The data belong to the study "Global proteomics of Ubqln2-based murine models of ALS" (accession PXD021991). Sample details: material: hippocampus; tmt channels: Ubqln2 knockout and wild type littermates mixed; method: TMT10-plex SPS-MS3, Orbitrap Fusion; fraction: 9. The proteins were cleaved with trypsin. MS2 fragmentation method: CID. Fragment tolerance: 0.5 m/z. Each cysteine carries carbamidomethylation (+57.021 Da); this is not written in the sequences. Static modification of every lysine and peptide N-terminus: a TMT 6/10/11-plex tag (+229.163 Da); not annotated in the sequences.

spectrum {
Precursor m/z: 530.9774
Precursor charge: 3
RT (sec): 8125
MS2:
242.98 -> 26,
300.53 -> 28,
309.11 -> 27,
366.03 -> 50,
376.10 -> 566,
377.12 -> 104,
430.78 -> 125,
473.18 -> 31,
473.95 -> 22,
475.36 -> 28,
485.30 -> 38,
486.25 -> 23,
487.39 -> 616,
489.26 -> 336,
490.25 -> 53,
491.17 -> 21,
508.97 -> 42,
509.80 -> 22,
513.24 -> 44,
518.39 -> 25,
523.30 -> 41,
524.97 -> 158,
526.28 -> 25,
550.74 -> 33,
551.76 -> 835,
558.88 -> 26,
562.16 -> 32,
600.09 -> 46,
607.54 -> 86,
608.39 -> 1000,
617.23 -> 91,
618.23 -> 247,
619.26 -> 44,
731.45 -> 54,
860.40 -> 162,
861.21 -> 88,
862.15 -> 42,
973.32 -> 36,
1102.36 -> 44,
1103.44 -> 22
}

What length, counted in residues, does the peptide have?
It has 9 residues.

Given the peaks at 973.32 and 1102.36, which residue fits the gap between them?
With a residue mass of 129.04, glutamate (E) matches the gap of 129.04.

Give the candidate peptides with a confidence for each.
EQIIEMELK
How sure: very strong

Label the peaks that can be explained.
376.10 [y1] | 377.12 [y1 M+1] | 430.78 [y5-18(2+)] | 487.39 [b6(2+)] | 489.26 [y2] | 490.25 [y2 M+1] | 524.97 [p-18(3+)] | 551.76 [b7(2+)] | 608.39 [b8(2+)] | 617.23 [y8(2+)] | 618.23 [y3] | 619.26 [y3 M+1] | 860.40 [y5-18] | 861.21 [y5-18 M+1] | 973.32 [b6] | 1102.36 [b7] | 1103.44 [b7 M+1]

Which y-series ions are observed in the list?
y1, y2, y3 and y8.

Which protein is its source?
Stalled ribosome sensor GCN1 (Gcn1, E9PVA8, Mus musculus), residues 803 to 811.

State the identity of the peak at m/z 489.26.
That's y2 at m/z 489.26, in other words the last 2 residues (LK), charge 1+.

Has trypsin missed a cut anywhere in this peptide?
None present.